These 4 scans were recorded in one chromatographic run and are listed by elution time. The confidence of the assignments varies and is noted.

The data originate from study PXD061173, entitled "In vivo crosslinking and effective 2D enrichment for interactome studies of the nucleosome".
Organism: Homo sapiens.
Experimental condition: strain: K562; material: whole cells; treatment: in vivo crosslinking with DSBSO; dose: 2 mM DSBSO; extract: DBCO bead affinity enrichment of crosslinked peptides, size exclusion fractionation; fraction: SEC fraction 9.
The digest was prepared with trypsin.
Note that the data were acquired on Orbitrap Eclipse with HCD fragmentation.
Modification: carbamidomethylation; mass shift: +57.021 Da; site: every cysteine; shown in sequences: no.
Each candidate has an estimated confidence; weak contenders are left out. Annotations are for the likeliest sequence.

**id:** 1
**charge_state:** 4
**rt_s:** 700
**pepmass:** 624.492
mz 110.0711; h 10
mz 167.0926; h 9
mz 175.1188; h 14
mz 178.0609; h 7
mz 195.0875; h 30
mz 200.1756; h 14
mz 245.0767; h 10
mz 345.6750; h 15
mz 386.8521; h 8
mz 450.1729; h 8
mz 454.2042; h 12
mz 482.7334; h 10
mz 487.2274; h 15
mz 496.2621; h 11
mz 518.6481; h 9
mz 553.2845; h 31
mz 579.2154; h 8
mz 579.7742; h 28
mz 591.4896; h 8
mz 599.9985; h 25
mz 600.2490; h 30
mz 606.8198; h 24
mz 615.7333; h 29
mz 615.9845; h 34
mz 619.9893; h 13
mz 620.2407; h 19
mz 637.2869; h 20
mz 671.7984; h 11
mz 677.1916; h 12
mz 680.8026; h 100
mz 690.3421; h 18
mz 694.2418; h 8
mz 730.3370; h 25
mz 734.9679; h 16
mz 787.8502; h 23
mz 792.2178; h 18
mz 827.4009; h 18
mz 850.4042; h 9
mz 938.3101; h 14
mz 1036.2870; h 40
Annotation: 175.1188 y1+ +R | 496.2621 y4+ +PSH | 553.2845 y5+ +G | 690.3421 y6+ +H | 345.6750 y6++ | 827.4009 y7+ +H | 482.7334 y8++ +H | 579.7742 y10++ +GH | 386.8521 y10+++ | 637.2869 y11++ +D | 680.8026 y12++ +S | 454.2042 y12+++ | 730.3370 y13++ +V | 487.2274 y13+++ | 787.8502 y14++ +D | 195.0875 b2+ +GH | 677.1916 b6+ | 792.2178 b7+ +D | 1036.2870 b9+ +ED | 518.6481 b9++ | 671.7984 y12-H2O++ | 450.1729 b5-H3PO4+ | 579.2154 b6-H3PO4+ | 694.2418 b7-H3PO4+ | 938.3101 b9-H3PO4+ | 167.0926 a2+ | 599.9985 precursor-H3PO4++++ | 619.9893 precursor-H2O++++ | 620.2407 precursor-NH3++++ | 245.0767 int. ED | 110.0711 H immonium | 600.2490 precursor-H3PO4++++ 13C
Best hit: GHGS(ph)EEDEDVSDGHHHHGPSHR
Confidence: 0.95
Modifications: phosphorylation on S4
Elemental formula: C96H136N37O41P
Calculated monoisotopic mass: 2493.9432 Da
Intensity explained: 81%
Neutral mass: 2493.939 Da
Residues whose order the peaks leave open: G1-H2, G3-E6, G13-H14, P19-H21

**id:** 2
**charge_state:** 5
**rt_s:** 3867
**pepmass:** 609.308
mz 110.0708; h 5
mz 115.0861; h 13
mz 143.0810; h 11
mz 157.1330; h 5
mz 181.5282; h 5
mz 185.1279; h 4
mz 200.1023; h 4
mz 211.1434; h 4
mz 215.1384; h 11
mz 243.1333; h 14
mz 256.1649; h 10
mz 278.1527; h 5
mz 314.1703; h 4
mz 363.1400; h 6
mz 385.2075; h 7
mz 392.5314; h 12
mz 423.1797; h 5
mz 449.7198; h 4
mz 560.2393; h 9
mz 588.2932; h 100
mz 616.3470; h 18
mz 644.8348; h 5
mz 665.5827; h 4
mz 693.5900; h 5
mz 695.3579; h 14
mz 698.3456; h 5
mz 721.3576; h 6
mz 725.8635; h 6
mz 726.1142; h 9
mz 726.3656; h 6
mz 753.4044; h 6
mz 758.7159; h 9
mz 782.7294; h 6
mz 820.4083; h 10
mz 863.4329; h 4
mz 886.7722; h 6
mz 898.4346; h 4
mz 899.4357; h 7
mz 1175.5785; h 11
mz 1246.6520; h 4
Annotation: 560.2393 y4+ | 243.1333 b2+ +LE | 314.1703 b3+ +A | 385.2075 b4+ +A | 215.1384 a2+ | 110.0708 H immonium
Best hit: LEAAEERSTGLCQVNALLREQLEHM(ox)K isolated at M+1
Confidence: 0.35
Neutral mass: 3041.504 Da (M+1 peak)

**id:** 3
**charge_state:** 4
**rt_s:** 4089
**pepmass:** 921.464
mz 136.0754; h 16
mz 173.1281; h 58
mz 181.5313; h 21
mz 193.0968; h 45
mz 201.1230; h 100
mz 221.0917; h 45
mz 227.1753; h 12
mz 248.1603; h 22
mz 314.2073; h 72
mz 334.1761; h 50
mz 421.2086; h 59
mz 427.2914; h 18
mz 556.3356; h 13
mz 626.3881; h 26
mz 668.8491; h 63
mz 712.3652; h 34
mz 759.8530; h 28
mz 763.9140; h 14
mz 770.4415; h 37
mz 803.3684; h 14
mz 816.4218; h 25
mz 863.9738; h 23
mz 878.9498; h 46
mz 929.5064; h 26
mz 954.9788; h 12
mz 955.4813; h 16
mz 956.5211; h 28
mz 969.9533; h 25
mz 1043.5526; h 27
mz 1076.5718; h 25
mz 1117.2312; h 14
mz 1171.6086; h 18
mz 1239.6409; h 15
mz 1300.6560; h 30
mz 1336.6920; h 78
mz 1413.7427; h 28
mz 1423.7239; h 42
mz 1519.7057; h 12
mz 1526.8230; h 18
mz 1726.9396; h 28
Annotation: none made
Best hit: no reliable match
Neutral mass: 3681.827 Da

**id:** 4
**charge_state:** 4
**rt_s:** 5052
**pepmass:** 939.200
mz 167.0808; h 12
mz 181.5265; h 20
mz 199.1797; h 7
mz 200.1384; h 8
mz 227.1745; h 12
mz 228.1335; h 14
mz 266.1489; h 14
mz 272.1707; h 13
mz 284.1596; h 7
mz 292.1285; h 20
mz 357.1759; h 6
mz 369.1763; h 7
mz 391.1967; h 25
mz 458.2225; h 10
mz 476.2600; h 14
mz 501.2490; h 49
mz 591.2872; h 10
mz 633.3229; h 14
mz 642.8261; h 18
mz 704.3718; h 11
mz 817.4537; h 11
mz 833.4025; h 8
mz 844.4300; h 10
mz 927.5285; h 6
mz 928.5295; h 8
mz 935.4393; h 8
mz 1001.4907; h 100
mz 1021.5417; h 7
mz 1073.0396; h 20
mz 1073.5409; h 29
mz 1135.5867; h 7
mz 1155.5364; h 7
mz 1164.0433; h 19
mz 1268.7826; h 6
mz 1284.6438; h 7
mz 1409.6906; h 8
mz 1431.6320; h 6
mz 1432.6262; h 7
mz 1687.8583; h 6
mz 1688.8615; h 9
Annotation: 272.1707 y2+ +PR | 476.2600 y4+ +GF | 591.2872 y5+ +D | 704.3718 y6+ +L | 817.4537 y7+ +L | 1021.5417 y9+ +GF | 1135.5867 y10+ +N
Best hit: LVS(ph)DEM(ox)VVELIEKNLET(ph)PLCKNGFLLDGFPR isolated at M+2
Confidence: 0.60
Neutral mass: 3752.771 Da (M+2 peak)